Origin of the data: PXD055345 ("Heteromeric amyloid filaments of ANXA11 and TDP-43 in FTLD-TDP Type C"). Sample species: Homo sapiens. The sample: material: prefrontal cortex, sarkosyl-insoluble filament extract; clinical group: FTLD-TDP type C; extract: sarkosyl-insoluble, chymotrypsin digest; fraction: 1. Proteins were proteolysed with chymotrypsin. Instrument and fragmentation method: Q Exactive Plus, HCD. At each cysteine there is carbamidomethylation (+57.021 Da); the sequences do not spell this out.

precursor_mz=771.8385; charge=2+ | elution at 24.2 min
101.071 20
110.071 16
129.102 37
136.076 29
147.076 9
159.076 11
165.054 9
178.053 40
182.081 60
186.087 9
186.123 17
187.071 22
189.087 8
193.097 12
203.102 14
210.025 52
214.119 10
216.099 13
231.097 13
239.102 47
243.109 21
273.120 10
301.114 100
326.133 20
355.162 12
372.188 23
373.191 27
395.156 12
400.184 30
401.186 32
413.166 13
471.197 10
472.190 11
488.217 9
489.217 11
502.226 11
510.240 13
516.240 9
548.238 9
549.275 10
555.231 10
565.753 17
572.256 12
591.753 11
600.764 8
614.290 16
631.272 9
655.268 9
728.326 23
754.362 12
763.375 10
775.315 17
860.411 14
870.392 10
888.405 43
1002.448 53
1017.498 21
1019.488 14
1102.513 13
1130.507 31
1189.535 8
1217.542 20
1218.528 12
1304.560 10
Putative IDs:
1. TEERDGSLNQSSGY: 99%
Elemental formula: C61H95N19O28
Backbone bonds with an ion: 10 of 13
Source protein: Tyrosine-protein kinase Fyn (FYN, P06241)
Fragment annotation: {"imm Q": 101.071, "imm Y": 136.076, "y1+": 182.081, "a2+": 203.102, "b2+": 231.097, "y2+": 239.102, "y3+": 326.133, "int GSLN": 372.188, "y4-H2O+": 395.156, "y4+": 413.166, "b4+": 516.240, "b10++": 565.753, "b11-NH3++": 600.764, "b5+": 631.272, "y6+": 655.268, "b7+": 775.315, "a8+": 860.411, "b8-H2O+": 870.392, "b8+": 888.405, "b9+": 1002.448, "a10+": 1102.513, "b10+": 1130.507, "b11+": 1217.542, "b12+": 1304.560}